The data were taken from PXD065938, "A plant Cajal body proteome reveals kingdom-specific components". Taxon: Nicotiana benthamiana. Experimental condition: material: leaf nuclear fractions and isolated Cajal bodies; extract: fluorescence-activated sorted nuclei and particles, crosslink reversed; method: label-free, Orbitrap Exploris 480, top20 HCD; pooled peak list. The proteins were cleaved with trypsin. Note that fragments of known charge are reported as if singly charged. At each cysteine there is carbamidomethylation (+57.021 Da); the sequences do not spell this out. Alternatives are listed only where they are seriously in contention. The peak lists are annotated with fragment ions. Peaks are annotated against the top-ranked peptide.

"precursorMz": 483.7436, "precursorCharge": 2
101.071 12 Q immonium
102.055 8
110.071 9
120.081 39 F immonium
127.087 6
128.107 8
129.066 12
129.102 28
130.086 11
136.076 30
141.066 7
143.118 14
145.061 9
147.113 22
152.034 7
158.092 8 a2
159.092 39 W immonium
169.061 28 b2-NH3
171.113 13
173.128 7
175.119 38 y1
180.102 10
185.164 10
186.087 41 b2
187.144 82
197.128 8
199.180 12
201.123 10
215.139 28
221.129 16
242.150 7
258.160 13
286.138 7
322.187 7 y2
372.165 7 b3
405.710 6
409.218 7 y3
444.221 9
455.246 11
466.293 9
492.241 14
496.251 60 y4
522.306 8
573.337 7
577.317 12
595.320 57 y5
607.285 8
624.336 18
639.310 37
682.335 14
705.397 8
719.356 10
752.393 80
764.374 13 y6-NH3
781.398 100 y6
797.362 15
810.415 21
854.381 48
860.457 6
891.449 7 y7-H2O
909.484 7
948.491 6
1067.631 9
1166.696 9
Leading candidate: GQWVSSFR
Conf.: 0.99
Not ruled out: nothing close
Elemental formula: C44H63N13O12
Precursor error: +0.8 ppm
Backbone bonds with an ion: 6 of 7
Termini: one end was not made by the enzyme
Residues whose order the peaks leave open: G1-Q2